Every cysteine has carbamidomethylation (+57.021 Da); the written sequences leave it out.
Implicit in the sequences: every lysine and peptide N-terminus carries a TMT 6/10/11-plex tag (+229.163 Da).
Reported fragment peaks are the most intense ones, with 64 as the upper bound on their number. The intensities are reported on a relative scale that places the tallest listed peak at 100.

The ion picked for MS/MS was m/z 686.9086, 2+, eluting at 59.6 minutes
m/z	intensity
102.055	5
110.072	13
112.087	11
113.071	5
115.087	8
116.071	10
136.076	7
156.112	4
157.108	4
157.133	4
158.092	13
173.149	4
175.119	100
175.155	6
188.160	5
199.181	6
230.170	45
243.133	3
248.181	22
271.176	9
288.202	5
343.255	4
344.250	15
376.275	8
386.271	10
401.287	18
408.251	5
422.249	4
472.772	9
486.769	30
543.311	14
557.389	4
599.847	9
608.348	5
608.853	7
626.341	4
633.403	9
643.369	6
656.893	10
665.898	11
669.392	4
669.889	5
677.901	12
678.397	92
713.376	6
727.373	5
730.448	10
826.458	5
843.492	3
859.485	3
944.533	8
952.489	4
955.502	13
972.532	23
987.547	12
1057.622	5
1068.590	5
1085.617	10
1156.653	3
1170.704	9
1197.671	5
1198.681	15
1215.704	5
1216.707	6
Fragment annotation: y1 = 175.119; y2 = 288.202; y3 = 401.287; y6 = 730.448; y7 = 859.485; y8 = 987.547; b1 = 386.271; b3 = 643.369; b5 = 843.492; b5++ = 422.249; b6 = 972.532; b6++ = 486.769; b7 = 1085.617; b7++ = 543.311; b8++ = 599.847; y1-H2O = 157.108; y1-NH3 = 158.092; y2-NH3 = 271.176; b3-NH3 = 626.341; b4-NH3 = 713.376; b5-NH3 = 826.458; b6-NH3 = 955.502; b7-NH3 = 1068.590; a6 = 944.533; a7 = 1057.622; precursor-H2O++ = 677.901; precursor-NH3++ = 678.397; internal LE = 243.133; Imm-E = 102.055; Imm-R-NH3 = 112.087; intact tag = 230.170
Peptide call: RQESLELIR - 99%
Chemical formula: C56[13C]4H106N17[15N]O18; Mass error: -0.8 ppm; Backbone bonds with an ion: 7 of 8; Stretches of unproven order: S4-L5

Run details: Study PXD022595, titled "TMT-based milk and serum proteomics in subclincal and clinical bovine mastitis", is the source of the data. Sample species: Bos taurus. Cleaved with trypsin. The measurements were made on Q Exactive.